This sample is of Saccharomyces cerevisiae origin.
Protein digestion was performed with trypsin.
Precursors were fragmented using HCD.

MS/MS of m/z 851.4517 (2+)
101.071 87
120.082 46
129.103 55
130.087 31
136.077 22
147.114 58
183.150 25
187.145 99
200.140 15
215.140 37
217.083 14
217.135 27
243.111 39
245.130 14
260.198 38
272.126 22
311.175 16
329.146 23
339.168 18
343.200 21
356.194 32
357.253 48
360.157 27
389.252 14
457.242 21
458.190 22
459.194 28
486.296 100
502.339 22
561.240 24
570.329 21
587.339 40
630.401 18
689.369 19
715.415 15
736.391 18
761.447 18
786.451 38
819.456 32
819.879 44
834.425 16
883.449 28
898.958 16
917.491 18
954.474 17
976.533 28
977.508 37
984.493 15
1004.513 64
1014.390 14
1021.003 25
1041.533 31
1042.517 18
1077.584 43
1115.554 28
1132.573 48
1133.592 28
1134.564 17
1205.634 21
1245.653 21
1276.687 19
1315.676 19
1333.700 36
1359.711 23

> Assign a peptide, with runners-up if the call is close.
- TIQNLQSMAQTPELK	very high

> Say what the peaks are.
486.30 y4
187.15 a2
101.07 immonium Q
1004.51 y9
147.11 y1
129.10 y1-H2O
1132.57 y10
587.34 y5
260.20 y2
215.14 b2
356.19 int IQN
130.09 y1-NH3
1115.55 b10
1359.71 y12
457.24 b4
570.33 b5
343.20 b3
1245.65 y11
917.49 y8

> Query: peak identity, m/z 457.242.
The peak at m/z 457.242 is assigned to b4, which represents the first 4 residues (TIQN), charge 1+.